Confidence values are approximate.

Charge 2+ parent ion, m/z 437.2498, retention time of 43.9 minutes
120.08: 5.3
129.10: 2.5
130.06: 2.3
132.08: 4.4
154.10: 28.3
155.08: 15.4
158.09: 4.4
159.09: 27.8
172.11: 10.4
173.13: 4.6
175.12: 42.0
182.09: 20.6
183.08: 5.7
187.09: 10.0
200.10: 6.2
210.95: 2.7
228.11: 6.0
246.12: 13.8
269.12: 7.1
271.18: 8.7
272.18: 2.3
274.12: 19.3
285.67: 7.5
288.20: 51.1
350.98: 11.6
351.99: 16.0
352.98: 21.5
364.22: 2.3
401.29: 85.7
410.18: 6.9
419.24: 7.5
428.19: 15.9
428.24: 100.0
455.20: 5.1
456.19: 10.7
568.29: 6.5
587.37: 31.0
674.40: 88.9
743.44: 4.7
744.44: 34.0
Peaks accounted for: y1-NH3 at 158.09, imm(W) at 159.09, a2 at 172.11, y1 at 175.12, b2-H2O at 182.09, b2-NH3 at 183.08, b2 at 200.10, int. SW-CO at 246.12, b3-H2O at 269.12, y2-NH3 at 271.18, int. SW at 274.12, y4-NH3²⁺ at 285.67, y2 at 288.20, y6-H2O²⁺ at 364.22, y3 at 401.29, prec-H2O²⁺ at 428.24, b4-H2O at 455.20, b4-NH3 at 456.19, b5-H2O at 568.29, y4 at 587.37, y5 at 674.40
Possible sequences: {"QASWIIR": "99%"}
PTMs: none
Precursor mass error: -2.0 ppm
Intensity explained: 73%
Protein match: Protein APCDD1 (APCDD1, Q8J025)
Observed mass: 872.485 Da

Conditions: Source organism: Homo sapiens. For digestion, trypsin was used. Fragmentation | HCD.